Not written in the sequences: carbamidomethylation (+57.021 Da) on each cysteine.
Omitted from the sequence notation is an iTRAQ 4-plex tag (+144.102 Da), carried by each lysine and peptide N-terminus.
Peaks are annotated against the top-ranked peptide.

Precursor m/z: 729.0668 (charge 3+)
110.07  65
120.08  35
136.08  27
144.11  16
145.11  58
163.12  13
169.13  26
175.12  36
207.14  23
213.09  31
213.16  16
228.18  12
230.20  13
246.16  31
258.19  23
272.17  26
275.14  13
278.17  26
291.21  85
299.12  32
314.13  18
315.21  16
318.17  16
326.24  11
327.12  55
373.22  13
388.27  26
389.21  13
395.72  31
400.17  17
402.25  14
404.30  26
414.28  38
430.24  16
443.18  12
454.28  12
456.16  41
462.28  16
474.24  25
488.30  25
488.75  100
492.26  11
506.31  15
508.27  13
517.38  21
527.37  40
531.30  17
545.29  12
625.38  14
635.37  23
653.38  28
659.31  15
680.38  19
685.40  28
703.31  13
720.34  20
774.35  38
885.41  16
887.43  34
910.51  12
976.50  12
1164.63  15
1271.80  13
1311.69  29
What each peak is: {"y1 +K": 291.21, "b1 +L": 258.19, "b5": 685.40, "b7 +PQ": 910.51, "y2-H2O": 402.25, "y3-NH3": 531.30, "a1": 230.20, "intact tag": 145.11}
Shortlist:
#1 LLAQDPQILDISADQEK (confidence 0.90)
Chemical formula: C90[13C]6H161N23[15N]2O32
Calculated monoisotopic mass: 2184.1881 Da
Error: -4.4 ppm
Bond coverage: 4 of 16
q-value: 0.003
Precursor neutral mass: 2184.179 Da

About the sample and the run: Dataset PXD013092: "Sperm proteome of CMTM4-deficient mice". Material from Mus musculus was analysed. Sample details: material: sperm; itraq mix: Cmtm4 knockout and wild type. Enzyme: trypsin. Recorded on Q Exactive.